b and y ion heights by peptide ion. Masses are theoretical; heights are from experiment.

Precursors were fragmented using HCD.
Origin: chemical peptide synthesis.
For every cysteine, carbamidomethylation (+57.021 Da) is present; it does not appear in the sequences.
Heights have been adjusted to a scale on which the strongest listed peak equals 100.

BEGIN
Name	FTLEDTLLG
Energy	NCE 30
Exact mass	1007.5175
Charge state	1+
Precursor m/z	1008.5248
m/z | Height (%) | annotation
----- | ----- | -----
189.123 | 17 | y2
249.123 | 68 | b2
362.207 | 72 | b3
491.250 | 52 | b4
606.277 | 68 | b5
707.325 | 100 | b6
820.409 | 62 | b7
END

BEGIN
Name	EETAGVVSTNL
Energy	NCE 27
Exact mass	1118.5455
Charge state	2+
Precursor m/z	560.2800
m/z | Height (%) | annotation
----- | ----- | -----
132.102 | 84 | y1
246.145 | 96 | y2
259.092 | 26 | b2
347.193 | 23 | y3
360.140 | 16 | b3
434.225 | 41 | y4
488.199 | 15 | b5
533.293 | 51 | y5
587.267 | 100 | b6
686.336 | 63 | b7
773.368 | 15 | b8
END

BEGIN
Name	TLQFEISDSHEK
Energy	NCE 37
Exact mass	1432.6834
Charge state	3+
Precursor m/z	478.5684
m/z | Height (%) | annotation
----- | ----- | -----
147.113 | 8 | y1
207.111 | 1 | y3^2
215.139 | 39 | b2
250.627 | 5 | y4^2
276.155 | 12 | y2
308.140 | 2 | y5^2
343.198 | 16 | b3
351.656 | 8 | y6^2
408.198 | 4 | y7^2
413.214 | 27 | y3
490.266 | 6 | b4
500.246 | 54 | y4
546.254 | 2 | y9^2
615.273 | 25 | y5
619.309 | 2 | b5
702.305 | 100 | y6
815.389 | 36 | y7
944.432 | 19 | y8
1091.500 | 8 | y9
END

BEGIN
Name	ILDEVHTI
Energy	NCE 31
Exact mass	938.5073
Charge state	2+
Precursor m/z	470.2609
m/z | Height (%) | annotation
----- | ----- | -----
132.102 | 13 | y1
227.175 | 29 | b2
233.150 | 9 | y2
342.202 | 2 | b3
370.208 | 80 | y3
469.277 | 16 | y4
598.320 | 17 | y5
713.346 | 100 | y6
808.420 | 25 | b7
826.430 | 55 | y7
END

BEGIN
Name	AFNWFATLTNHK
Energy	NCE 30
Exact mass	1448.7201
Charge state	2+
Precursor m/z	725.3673
m/z | Height (%) | annotation
----- | ----- | -----
147.113 | 4 | y1
219.113 | 31 | b2
284.172 | 11 | y2
333.156 | 56 | b3
398.215 | 11 | y3
466.253 | 2 | y8^2
499.262 | 21 | y4
519.235 | 20 | b4
559.293 | 7 | y9^2
612.346 | 16 | y5
616.315 | 19 | y10^2
666.303 | 5 | b5
689.849 | 5 | y11^2
713.394 | 40 | y6
737.341 | 3 | b6
784.431 | 89 | y7
931.500 | 100 | y8
1117.579 | 36 | y9
1231.622 | 18 | y10
END

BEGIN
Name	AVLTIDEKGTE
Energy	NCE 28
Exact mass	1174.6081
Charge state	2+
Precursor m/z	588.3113
m/z | Height (%) | annotation
----- | ----- | -----
148.060 | 12 | y1
171.113 | 88 | b2
284.197 | 28 | b3
385.245 | 26 | b4
434.225 | 14 | y4
446.717 | 5 | y8^2
503.259 | 28 | y9^2
563.267 | 19 | y5
678.294 | 67 | y6
791.378 | 77 | y7
892.426 | 100 | y8
1005.510 | 52 | y9
1028.562 | 5 | b10
END

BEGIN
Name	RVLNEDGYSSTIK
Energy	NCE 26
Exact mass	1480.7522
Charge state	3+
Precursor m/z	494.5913
m/z | Height (%) | annotation
----- | ----- | -----
147.113 | 8 | y1
256.177 | 20 | b2
260.197 | 5 | y2
268.158 | 3 | y5^2
306.677 | 4 | b5^2
349.690 | 5 | y6^2
361.245 | 4 | y3
364.190 | 2 | b6^2
369.261 | 39 | b3
448.277 | 17 | y4
483.304 | 52 | b4
535.309 | 100 | y5
612.346 | 29 | b5
698.372 | 18 | y6
727.373 | 12 | b6
755.393 | 48 | y7
784.395 | 28 | b7
870.420 | 18 | y8
947.458 | 2 | b8
999.463 | 2 | y9
END

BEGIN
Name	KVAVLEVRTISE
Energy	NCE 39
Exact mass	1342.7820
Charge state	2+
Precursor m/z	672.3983
m/z | Height (%) | annotation
----- | ----- | -----
148.060 | 14 | y1
228.171 | 14 | b2
235.092 | 9 | y2
299.208 | 11 | b3
398.276 | 5 | b4
605.325 | 11 | y5
640.403 | 2 | b6
704.394 | 57 | y6
833.436 | 32 | y7
946.520 | 57 | y8
1045.589 | 32 | y9
1116.626 | 100 | y10
1215.694 | 32 | y11
END

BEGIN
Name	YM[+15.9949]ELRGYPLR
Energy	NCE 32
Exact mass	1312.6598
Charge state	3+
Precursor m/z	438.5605
m/z | Height (%) | annotation
----- | ----- | -----
175.119 | 37 | y1
193.132 | 6 | y3^2
288.203 | 3 | y2
311.106 | 5 | b2
381.224 | 8 | y6^2
385.256 | 29 | y3
437.767 | 69 | y7^2
440.149 | 2 | b3
502.288 | 100 | y8^2
548.319 | 3 | y4
575.805 | 65 | y9^2
605.341 | 18 | y5
766.355 | 3 | b6
END

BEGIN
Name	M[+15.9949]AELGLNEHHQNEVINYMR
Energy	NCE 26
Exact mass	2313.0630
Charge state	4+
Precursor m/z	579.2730
m/z | Height (%) | annotation
----- | ----- | -----
175.119 | 7 | y1
219.080 | 15 | b2
235.115 | 3 | y3^2
292.136 | 4 | y4^2
306.159 | 7 | y2
348.122 | 9 | b3
348.679 | 8 | y5^2
461.206 | 3 | b4
464.210 | 4 | b12^3
469.223 | 18 | y3
507.225 | 53 | b13^3
540.247 | 10 | b14^3
583.266 | 100 | y4
618.629 | 6 | y15^3
638.791 | 3 | b11^2
652.314 | 4 | y10^2
656.323 | 15 | y16^3
695.812 | 3 | b12^2
696.350 | 85 | y5
699.337 | 16 | y17^3
723.016 | 9 | y18^3
760.333 | 57 | b13^2
785.365 | 3 | y12^2
795.418 | 19 | y6
809.868 | 43 | b14^2
842.386 | 6 | y13^2
866.410 | 3 | b15^2
923.431 | 3 | b16^2
924.461 | 4 | y7
927.439 | 7 | y15^2
1038.504 | 3 | y8
END